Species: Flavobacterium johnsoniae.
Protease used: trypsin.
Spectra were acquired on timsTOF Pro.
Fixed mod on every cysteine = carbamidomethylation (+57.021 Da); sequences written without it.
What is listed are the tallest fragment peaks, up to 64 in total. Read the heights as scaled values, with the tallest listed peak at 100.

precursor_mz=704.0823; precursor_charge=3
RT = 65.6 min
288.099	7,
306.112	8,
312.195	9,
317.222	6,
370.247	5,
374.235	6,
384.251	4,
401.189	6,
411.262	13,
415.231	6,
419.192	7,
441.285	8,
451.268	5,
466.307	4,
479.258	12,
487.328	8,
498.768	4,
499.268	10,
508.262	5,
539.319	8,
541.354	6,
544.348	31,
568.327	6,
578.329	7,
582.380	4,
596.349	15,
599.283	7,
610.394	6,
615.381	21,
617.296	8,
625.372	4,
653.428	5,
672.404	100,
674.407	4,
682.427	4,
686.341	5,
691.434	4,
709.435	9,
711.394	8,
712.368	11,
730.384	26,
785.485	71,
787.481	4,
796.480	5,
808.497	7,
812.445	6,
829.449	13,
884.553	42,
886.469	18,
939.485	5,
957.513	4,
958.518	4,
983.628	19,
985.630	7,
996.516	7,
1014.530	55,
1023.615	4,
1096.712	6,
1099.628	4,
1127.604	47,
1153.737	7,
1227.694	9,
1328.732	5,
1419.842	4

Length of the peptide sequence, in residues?
Number of residues: 23.

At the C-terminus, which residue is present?
K, lysine.

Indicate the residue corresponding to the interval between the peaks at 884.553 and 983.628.
The residue matching the gap of 99.075 is valine (V), residue mass 99.068.

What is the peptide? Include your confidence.
M[Oxidation]GTIPTLVGAGLVVIGAGLGLGK
ID confidence: high
Other candidates: n/a

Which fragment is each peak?
317.222 = y3; 374.235 = y4; 487.328 = y5; 544.348 = y6; 615.381 = y7; 672.404 = y8; 785.485 = y9; 884.553 = y10; 983.628 = y11; 1096.712 = y12; 1153.737 = y13; 306.112 = b3; 419.192 = b4; 617.296 = b6; 730.384 = b7; 829.449 = b8; 886.469 = b9; 957.513 = b10; 1014.530 = b11; 1127.604 = b12; 682.427 = y16-NH3(2+); 288.099 = b3-H2O; 401.189 = b4-H2O; 599.283 = b6-H2O; 712.368 = b7-H2O; 939.485 = b10-H2O; 996.516 = b11-H2O; 411.262 = PTLV internal; 539.319 = PTLVGA internal; 958.518 = b10 M+1

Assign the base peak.
The peak at m/z 672.404 belongs to y8, i.e. the last 8 residues (GAGLGLGK), charge 1+.

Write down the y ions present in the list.
y3, y4, y5, y6, y7, y8, y9, y10, y11, y12 and y13.

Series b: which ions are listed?
b3, b4, b6, b7, b8, b9, b10, b11 and b12.

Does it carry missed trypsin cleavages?
No.